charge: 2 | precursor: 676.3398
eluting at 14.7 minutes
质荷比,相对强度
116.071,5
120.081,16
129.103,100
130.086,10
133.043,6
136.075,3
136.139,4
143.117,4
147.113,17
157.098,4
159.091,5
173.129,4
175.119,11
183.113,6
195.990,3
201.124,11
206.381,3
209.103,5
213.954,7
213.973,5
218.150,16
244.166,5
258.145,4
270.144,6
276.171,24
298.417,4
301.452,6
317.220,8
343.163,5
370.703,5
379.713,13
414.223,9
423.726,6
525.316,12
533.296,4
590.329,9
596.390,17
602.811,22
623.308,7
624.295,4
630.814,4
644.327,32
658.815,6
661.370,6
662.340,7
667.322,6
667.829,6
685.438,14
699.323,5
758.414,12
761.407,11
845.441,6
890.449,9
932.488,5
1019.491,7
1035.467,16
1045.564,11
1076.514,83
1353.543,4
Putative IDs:
- FKGEEVETDVAK: secure, 99%
Modified residues: none
Chemical formula: C59H94N14O22
Calculated mass: 1350.6667 Da
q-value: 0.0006
Observed mass: 1350.665 Da
Residues the ladder does not order: T8-D9
Matched peaks:
- 129.103: y1-H2O+
- 1076.514: y10+
- 644.327: y6-H2O+
- 276.171: b2+
- 602.811: y11++
- 147.113: y1+
- 1035.467: b9+
- 218.150: y2+
- 120.081: imm(F)
- 201.124: y2-NH3+
- 761.407: y7+
- 130.086: y1-NH3+
- 890.449: y8+
- 317.220: y3+
- 662.340: y6+
- 1019.491: y9+
- 667.829: parent-NH3++
- 533.296: y5+

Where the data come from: Derived from Danio rerio. The sample: material: gastrointestinal tract. Proteins were digested with trypsin. Instrument used: Q Exactive HF. Fragmentation used: HCD.